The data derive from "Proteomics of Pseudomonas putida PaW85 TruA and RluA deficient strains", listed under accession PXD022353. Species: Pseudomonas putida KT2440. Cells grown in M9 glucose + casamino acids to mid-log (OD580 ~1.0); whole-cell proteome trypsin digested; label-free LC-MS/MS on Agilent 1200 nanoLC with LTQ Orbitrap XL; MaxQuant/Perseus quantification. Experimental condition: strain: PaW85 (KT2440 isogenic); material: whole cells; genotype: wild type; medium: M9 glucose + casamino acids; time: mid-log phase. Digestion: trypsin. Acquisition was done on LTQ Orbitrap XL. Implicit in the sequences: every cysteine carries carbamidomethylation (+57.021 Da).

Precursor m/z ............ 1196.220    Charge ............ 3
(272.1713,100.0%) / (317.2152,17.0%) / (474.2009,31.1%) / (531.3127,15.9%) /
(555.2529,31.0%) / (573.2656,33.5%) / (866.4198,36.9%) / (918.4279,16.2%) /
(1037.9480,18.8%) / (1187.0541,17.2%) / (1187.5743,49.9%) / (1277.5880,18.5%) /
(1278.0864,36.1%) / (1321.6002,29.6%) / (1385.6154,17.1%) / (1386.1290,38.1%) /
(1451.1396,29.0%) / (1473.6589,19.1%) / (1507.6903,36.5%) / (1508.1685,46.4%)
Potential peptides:
#1 EMVNVLMESYPPFSFLNDHNQLDGYDVDVAK, highly likely
Elemental formula: C160H236N38O52S2
Theoretical neutral mass: 3585.6432 Da
Explained intensity: 59%
Cleavages seen: 9 of 30
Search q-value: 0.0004
Protein match: Amino acid ABC transporter, periplasmic amino acid-binding protein (PP_0657, Q88Q41)
Residues: 36-66
Taxon: Pseudomonas putida
Stretches of unproven order: E1-N4, E8-S9, Y10-D18, H19-D23, G24-D26, V27-D28, V29-K31
Interpreted peaks: 317.22 -> y3, 531.31 -> y5, 866.42 -> y8, 1473.66 -> y13, 1277.59 -> y22^2+, 1385.62 -> y24^2+, 1451.14 -> y25^2+, 1507.69 -> y26^2+, 474.20 -> b4, 573.27 -> b5, 1187.05 -> y21-18^2+, 555.25 -> b5-18, 1278.09 -> y22^2+ iso1, 1386.13 -> y24^2+ iso1